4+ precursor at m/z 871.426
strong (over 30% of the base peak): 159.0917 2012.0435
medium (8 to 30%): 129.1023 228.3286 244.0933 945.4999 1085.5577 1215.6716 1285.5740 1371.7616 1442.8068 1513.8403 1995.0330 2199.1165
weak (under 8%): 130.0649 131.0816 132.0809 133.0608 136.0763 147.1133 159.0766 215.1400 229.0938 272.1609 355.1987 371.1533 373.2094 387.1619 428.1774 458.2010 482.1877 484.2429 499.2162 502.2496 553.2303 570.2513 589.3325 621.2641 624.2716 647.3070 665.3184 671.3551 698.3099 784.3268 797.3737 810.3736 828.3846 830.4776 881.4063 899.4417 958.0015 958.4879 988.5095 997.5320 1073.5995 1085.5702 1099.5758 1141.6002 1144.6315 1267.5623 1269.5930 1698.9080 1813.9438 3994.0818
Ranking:
1. SALTEYYASNNAWPTDNAAAGVAAKDQITGNAVK (99%)
Mods: none | Chemical formula: C151H232N42O53 | Monoisotopic mass: 3481.6750 Da | Intensity explained: 79% | Source protein: PilA1 (pilA1, B6SE73) | Position in protein: 52-85 | Protein's organism: Kingella kingae | Measured neutral mass: 3481.675 Da | Residues whose order the peaks leave open: S1-A2, A8-A12, N17-A18, G21-V22, Q27-I28, T29-V33
Identified fragments: 2012.0435 -> y21; 159.0917 -> imm. W; 1215.6716 -> y12; 1285.5740 -> b12; 1371.7616 -> y14; 1995.0330 -> y21-17; 1513.8403 -> y16; 945.4999 -> y9; 244.0933 -> int. DQ; 129.1023 -> y1-18; 1442.8068 -> y15; 499.2162 -> int. PTDNA; 1144.6315 -> y11; 159.0766 -> b2; 272.1609 -> b3; 830.4776 -> y8; 484.2429 -> b5-18; 671.3551 -> y21^3; 387.1619 -> int. ASNN; 131.0816 -> a2; 1698.9080 -> y18; 958.0015 -> y20^2; 1099.5758 -> y22^2; 665.3184 -> b6; 647.3070 -> b6-18; 589.3325 -> y6; 1813.9438 -> y19; 355.1987 -> b4-18; 1073.5995 -> y10; 1267.5623 -> b12-18; 147.1133 -> y1; 428.1774 -> int. PTDN; 810.3736 -> b7-18; 570.2513 -> int. PTDNAA; 881.4063 -> b8-18; 373.2094 -> b4; 828.3846 -> b7; 1269.5930 -> b25^2; 997.5320 -> y21-18^2; 136.0763 -> imm. Y; 215.1400 -> int. LT; 229.0938 -> int. NN; 502.2496 -> b5

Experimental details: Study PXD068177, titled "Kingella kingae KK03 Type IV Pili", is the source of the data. Origin (species): Kingella kingae PYKK081. Recorded for this sample: strain: KK03; genotype: wild type; material: purified type IV pili; medium: chocolate agar. The enzyme used for digestion was trypsin. These spectra were measured on Orbitrap Exploris 480.